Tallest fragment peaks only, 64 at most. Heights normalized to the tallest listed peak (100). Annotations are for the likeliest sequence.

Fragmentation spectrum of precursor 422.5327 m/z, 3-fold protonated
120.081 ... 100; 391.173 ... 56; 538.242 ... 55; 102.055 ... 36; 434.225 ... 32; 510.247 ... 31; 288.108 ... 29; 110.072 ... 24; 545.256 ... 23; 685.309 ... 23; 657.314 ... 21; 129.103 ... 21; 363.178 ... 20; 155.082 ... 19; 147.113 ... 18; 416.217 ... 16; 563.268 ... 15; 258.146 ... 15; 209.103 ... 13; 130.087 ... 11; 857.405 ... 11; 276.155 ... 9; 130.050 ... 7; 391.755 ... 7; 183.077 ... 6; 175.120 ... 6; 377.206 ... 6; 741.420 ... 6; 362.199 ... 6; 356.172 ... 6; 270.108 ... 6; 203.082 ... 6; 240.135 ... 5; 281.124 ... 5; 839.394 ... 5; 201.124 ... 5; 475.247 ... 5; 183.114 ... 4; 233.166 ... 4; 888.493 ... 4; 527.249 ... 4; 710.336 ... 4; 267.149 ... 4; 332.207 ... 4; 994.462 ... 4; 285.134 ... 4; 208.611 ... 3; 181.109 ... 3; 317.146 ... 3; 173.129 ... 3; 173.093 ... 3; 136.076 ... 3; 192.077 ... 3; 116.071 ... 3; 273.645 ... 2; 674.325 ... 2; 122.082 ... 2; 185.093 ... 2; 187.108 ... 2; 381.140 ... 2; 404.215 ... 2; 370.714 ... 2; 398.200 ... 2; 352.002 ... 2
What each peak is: a1 102.055, Imm-H 110.072, Imm-F 120.081, y1-H2O 129.103, y1-NH3 130.087, y1 147.113, a2 173.093, b2-H2O 183.077, y4-H2O++ 208.611, y4-NH3++ 209.103, y2-H2O 258.146, y2 276.155, int HF 285.134, int AHF 356.172, y3 377.206, b4-H2O 391.173, y4-H2O 416.217, y4 434.225, b5-H2O 538.242, y5-H2O 545.256, y5 563.268, b6-H2O 685.309, y6 710.336, y7-H2O 839.394, y7 857.405, y8 994.462
Putative peptide: EAAHFFEGTEK
Confidence in the match: very strong
Modifications: none
Formula: C57H80N14O19
Calculated monoisotopic mass: 1264.5724 Da
Matched intensity: 68%
Backbone bonds with an ion: 8 of 10
From protein: S-adenosylmethionine decarboxylase proenzyme (AMD1, P17707)
Residues: 2-12
Species: Homo sapiens
Measured neutral mass: 1264.576 Da
Residues the ladder does not order: E1-A3

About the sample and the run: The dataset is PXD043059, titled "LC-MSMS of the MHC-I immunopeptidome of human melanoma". The sample was obtained from Homo sapiens. Sample conditions: extract: MHC class I immunoprecipitated peptides. These peptides were analyzed without prior protease digestion. Instrument | orbitrap.